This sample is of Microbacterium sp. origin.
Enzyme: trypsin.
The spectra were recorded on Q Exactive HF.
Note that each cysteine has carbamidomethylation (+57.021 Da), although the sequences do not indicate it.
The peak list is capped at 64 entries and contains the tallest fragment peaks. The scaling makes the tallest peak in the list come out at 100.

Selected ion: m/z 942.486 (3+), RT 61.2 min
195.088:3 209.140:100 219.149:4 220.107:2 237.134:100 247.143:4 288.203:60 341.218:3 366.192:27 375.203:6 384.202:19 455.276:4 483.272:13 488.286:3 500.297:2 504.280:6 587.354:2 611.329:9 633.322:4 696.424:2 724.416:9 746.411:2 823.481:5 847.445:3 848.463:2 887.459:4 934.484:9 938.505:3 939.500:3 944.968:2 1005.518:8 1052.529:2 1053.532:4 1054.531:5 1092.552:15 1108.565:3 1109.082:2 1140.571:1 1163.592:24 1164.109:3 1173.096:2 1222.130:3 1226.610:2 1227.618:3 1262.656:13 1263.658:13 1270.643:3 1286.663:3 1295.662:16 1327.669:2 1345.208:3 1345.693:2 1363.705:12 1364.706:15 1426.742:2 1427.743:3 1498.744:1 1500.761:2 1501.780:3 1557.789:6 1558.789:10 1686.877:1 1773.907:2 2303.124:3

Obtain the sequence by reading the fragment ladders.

With m/z 942.486 and charge 3+, the precursor has a neutral mass of 2824.436 Da.

From the C-terminus, the y series, with water plus one proton (19.018) as its origin:
y2 288.203: +269.185 = perhaps L/I + R (order unknown)
y4 504.280: +216.077 = perhaps D + T, or E + S (order unknown)
y5 633.322: +129.042 = E
y6 746.411: +113.089 = L/I
y7 847.445: +101.034 = T
y8 934.484: +87.039 = S
y9 1005.518: +71.034 = A
y10 1092.552: +87.034 = S
y11 1163.592: +71.040 = A
y12 1262.656: +99.064 = V
y13 1363.705: +101.049 = T
y14 1500.761: +137.056 = H
y15 1557.789: +57.028 = G
MH+ - last y ion: 1267.65 = a gap of unknown composition

b series | from N-terminus | start H+ (1.007):
b2 237.134: +236.127 = perhaps H + V (order unknown)
b3 384.202: +147.068 = F
b4 483.272: +99.070 = V
b5 611.329: +128.057 = Q
b6 724.416: +113.087 = L/I
b7 823.481: +99.065 = V
b8 938.505: +115.024 = D
b9 1053.532: +115.027 = D
b10 1140.571: +87.039 = S

b 1140.571 plus y 1557.789 differs from the neutral mass plus two protons by 128.09 = K

Partial sequence: [gap 236.127]FVQLVDDSKGHTVASASTLE[gap 216.077][gap 269.185]. Mass does not tell L from I, so L stands for either.

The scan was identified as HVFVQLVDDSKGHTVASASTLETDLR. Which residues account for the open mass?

The gap of 236.127 is HV, calculated 236.127.
The gap of 216.077 is TD, calculated 216.075.
The gap of 269.185 is LR, calculated 269.185.
The peptide's calculated mass is 2824.436 Da.

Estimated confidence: 0.99
Peaks accounted for: int. GH 195.088, a2 209.140, int. VF-CO 219.149, b2 237.134, int. VF 247.143, y2 288.203, int. VQL 341.218, b3-H2O 366.192, int. FVQ 375.203, b3 384.202, a4 455.276, b4 483.272, int. FVQL 488.286, y4 504.280, b5 611.329, y5 633.322, b6 724.416, y6 746.411, b7 823.481, y7 847.445, y8 934.484, b8 938.505, b8 13C 939.500, y9 1005.518, b9 1053.532, b9 13C 1054.531, y10 1092.552, b10 1140.571, y11 1163.592, y12 1262.656, y12 13C 1263.658, y24-NH3++ 1286.663, y13-H2O 1345.693, y13 1363.705, y13 13C 1364.706, y14 1500.761, y15 1557.789, y15 13C 1558.789